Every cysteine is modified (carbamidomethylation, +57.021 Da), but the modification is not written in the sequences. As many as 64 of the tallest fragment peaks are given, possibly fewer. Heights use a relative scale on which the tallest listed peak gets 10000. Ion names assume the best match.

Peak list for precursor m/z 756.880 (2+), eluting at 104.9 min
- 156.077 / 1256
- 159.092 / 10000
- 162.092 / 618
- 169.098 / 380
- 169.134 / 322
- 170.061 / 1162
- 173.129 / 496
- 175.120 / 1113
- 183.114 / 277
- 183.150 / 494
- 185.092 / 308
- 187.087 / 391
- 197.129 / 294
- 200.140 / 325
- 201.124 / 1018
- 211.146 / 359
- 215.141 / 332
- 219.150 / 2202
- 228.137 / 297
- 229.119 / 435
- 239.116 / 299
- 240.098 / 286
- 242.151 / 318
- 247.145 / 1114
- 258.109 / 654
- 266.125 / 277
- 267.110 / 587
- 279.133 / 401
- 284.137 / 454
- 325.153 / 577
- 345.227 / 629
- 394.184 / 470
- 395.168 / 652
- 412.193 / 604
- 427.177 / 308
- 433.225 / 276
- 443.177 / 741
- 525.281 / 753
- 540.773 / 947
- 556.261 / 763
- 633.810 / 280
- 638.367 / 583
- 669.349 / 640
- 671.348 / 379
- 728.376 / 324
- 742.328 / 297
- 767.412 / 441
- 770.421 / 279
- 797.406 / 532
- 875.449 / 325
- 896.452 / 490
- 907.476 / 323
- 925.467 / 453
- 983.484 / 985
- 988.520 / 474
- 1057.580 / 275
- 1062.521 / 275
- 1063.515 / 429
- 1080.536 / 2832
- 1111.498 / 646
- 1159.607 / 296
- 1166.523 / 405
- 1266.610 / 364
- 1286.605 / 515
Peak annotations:
y1	156.077
imm(W)	159.092
int PS	185.092
a2	219.150
int LQ	242.151
b2	247.145
y2-H2O	266.125
y2-NH3	267.110
y2	284.137
y3-H2O	394.184
y3-NH3	395.168
y3	412.193
b3	433.225
int PSEE	443.177
y4	525.281
y9++	540.773
int PSEEL	556.261
y10++	633.810
y5	638.367
int PSEELL	669.349
y6	767.412
y7	896.452
y8	983.484
y9-H2O	1062.521
y9-NH3	1063.515
y9	1080.536
y10	1266.610
Plausible peptides:
- FVWPSEELLQQH (confident, 99%)
Modified residues: none
Formula: C71H101N17O20
Intensity explained: 63%
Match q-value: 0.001
From protein: Nucleoside diphosphate kinase (100101186, Q1HPI5)
Taxon: Bombyx mori
Order not shown by the fragments: F1-V2

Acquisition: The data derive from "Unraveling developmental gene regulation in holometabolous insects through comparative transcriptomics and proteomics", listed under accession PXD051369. The sample is from Bombyx mori. Conditions of this sample: material: whole animal; time: pupa, day 3 post-pupation; stage: pupa. The peptides result from digestion with trypsin. Fragmentation by HCD; spectra measured on Orbitrap Exploris 480.